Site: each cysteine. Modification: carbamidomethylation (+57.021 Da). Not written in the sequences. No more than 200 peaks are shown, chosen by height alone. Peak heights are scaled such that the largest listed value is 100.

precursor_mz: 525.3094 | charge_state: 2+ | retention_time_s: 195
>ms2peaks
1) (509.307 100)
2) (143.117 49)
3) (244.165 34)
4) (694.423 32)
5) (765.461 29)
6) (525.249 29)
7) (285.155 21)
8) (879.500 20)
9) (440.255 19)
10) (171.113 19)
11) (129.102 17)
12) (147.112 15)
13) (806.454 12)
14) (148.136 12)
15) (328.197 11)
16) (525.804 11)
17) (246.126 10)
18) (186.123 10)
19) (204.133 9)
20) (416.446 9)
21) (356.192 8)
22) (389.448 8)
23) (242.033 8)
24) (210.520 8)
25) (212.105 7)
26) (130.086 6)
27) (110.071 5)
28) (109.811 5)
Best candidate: GLNAGKPPAPK (prob. 0.99)
Modifications: none
Calculated mass: 1048.6029 Da
Error: +1.3 ppm
Bonds covered: 6 of 10
Order not shown by the fragments: G1-L2, G5-K6, P7-A9
Explained peaks: {"129.102": "y1-18", "130.086": "y1-17", "143.117": "a2", "147.112": "y1", "171.113": "b2", "186.123": "int(GK)", "244.165": "y2", "285.155": "b3", "328.197": "a4", "356.192": "b4", "440.255": "y9^2", "509.307": "y5", "694.423": "y7", "765.461": "y8", "806.454": "b9", "879.500": "y9"}

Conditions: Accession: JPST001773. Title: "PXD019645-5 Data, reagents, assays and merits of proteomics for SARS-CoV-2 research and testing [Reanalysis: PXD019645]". The digesting enzyme was trypsin. Instrument of acquisition: Orbitrap Fusion Lumos.